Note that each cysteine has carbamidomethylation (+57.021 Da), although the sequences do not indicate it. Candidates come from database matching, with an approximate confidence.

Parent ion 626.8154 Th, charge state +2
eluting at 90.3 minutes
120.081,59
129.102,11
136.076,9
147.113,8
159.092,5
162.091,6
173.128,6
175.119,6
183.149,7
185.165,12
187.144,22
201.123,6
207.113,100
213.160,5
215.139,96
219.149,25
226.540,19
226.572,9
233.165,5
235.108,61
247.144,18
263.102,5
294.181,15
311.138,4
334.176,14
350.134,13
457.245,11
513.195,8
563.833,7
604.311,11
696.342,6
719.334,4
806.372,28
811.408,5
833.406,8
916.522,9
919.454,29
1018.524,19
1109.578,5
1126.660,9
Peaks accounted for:
ion	m/z
y(1) +K	147.113
y(2) +F	294.181
y(3) +Y	457.245
y(4) +F	604.311
y(5) +D	719.334
y(6) +S	806.372
y(7) +I	919.454
y(8) +V	1018.524
b(2) +SF	235.108
b(3) +V	334.176
y(1)-H2O	129.102
a(2)	207.113
int IS-CO	173.128
int VI-CO	185.165
int IS	201.123
int VI	213.160
int FV-CO	219.149
int FV	247.144
int DF	263.102
int FY	311.138
int SDF	350.134
int SDFY	513.195
immonium F	120.081
immonium Y	136.076
Peptide call: SFVISDFYFK
Estimated confidence: 99%
Calculated monoisotopic mass: 1251.6176 Da | Explained intensity: 68% | Backbone bonds with an ion: 8 of 9 | Taxon: Fervidobacterium pennivorans | Order not shown by the fragments: S1-F2

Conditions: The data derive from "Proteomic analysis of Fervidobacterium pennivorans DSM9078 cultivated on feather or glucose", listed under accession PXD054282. The sample originates from Fervidobacterium pennivorans DSM 9078. Proteolytic enzyme: trypsin. Recorded on Orbitrap Exploris 480.